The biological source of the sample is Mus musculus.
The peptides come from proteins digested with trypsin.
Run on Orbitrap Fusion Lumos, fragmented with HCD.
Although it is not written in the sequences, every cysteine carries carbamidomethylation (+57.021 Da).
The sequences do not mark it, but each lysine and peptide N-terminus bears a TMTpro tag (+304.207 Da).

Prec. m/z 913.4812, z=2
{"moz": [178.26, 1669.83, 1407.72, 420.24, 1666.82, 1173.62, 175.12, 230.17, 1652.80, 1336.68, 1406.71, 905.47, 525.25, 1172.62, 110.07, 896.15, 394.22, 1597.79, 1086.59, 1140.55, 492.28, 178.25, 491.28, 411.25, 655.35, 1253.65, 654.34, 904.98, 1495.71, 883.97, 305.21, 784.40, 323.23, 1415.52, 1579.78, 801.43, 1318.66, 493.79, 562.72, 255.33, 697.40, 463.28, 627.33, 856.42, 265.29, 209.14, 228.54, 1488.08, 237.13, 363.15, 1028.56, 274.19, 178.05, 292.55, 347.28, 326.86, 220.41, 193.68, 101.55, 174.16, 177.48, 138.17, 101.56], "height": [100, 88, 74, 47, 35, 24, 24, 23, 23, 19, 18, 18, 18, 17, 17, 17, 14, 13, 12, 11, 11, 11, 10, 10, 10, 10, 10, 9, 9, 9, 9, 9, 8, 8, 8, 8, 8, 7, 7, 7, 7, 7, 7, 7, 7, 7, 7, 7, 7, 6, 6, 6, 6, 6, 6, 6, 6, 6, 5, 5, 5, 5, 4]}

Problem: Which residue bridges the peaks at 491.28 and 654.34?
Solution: The step is 163.06; tyrosine (Y) has residue mass 163.06 and matches it.

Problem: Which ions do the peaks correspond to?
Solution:
y1 +R: 175.12
y2 +V: 274.19
y3 +H: 411.25
y6 +NLY: 801.43
y9 +GAV: 1028.56
y11 +SG: 1172.62
y13 +AY: 1406.71
b1 +D: 420.24
b2 +A: 491.28
b3 +Y: 654.34
y3-NH3: 394.22
y6-NH3: 784.40
y12-NH3: 1318.66
a2: 463.28
immonium H: 110.07
whole tag: 305.21
y11 M+1: 1173.62

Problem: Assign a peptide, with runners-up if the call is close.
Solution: DAYSGGAVNLYHVR 99%

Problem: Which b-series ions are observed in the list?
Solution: b1, b2 and b3.